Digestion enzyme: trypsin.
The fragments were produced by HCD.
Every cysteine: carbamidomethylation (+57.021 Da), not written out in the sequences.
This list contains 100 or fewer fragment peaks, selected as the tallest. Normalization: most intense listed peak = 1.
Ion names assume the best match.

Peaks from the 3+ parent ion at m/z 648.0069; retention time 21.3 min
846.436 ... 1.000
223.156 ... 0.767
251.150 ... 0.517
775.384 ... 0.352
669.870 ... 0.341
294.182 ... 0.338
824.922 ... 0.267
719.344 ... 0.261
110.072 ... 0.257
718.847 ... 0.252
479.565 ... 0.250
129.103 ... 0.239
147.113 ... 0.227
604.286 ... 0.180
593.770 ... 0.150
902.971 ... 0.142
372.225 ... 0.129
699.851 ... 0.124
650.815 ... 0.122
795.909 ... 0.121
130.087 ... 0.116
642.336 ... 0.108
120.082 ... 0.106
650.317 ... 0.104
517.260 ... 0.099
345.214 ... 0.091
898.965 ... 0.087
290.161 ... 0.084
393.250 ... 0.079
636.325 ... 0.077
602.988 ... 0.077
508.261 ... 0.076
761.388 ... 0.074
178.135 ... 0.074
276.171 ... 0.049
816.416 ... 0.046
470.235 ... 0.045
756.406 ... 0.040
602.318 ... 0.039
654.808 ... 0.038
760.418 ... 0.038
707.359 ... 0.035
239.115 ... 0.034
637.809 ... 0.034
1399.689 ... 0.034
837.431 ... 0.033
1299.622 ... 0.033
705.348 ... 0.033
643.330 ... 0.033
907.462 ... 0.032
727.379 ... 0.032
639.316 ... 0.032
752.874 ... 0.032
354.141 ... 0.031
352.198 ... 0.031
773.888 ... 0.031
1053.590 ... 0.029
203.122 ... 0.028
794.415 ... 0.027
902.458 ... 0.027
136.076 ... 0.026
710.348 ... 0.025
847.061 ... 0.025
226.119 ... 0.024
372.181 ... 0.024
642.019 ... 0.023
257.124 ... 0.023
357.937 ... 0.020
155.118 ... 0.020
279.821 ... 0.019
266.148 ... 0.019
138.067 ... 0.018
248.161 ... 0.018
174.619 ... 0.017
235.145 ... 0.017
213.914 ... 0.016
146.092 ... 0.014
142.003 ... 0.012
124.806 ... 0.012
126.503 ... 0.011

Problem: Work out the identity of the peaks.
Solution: 147.113 is y(1) +K, 294.182 is y(2) +F, 393.250 is y(3) +V, 1053.590 is y(9), 669.870 is y(11)++ +ER, 727.379 is y(12)++ +D, 795.909 is y(13)++ +H, 846.436 is y(14)++ +T, 902.971 is y(15)++ +I, 602.318 is y(15)+++, 251.150 is b(2) +HI, 352.198 is b(3) +T, 604.286 is b(5) +HD, 654.808 is b(11)++, 718.847 is b(12)++ +Q, 775.384 is b(13)++ +I, 824.922 is b(14)++ +V, 129.103 is y(1)-H2O, 130.087 is y(1)-NH3, 276.171 is y(2)-H2O, 837.431 is y(14)-H2O++, 816.416 is b(14)-NH3++, 223.156 is a(2), 642.336 is precursor-NH3+++, 239.115 is TH internal, 257.124 is QQ internal, 354.141 is THD internal, 110.072 is Imm-H, 120.082 is Imm-F, 719.344 is b(12)++ isotope

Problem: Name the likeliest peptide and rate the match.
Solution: HITHDERPHGQQIVFK - very high, 99%